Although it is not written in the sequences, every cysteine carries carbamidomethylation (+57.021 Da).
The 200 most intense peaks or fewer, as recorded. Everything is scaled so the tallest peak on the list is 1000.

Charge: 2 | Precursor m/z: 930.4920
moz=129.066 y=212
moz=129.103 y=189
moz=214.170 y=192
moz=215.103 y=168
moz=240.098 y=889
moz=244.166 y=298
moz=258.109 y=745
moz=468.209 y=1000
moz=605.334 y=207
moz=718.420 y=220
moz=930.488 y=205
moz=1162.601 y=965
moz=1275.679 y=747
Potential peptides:
* EQLDVLSDEILTLM[Oxidation]PK (confidence 0.90)
Chemical formula: C81H138N18O29S
Precursor error: +5.2 ppm
Explained intensity: 93%
Bond coverage: 6 of 15
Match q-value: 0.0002
Precursor neutral mass: 1858.969 Da
Annotation: 468.209 b4-H2O, 1162.601 y10, 240.098 b2-H2O, 1275.679 y11, 258.109 b2, 244.166 y2, 718.420 y6, 605.334 y5, 930.488 prec 2+, 129.103 y1-H2O, 215.103 int DV

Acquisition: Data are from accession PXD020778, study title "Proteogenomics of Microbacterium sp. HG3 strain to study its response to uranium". The sample comes from Microbacterium sp. Cleaved with trypsin. MS used: Q Exactive HF.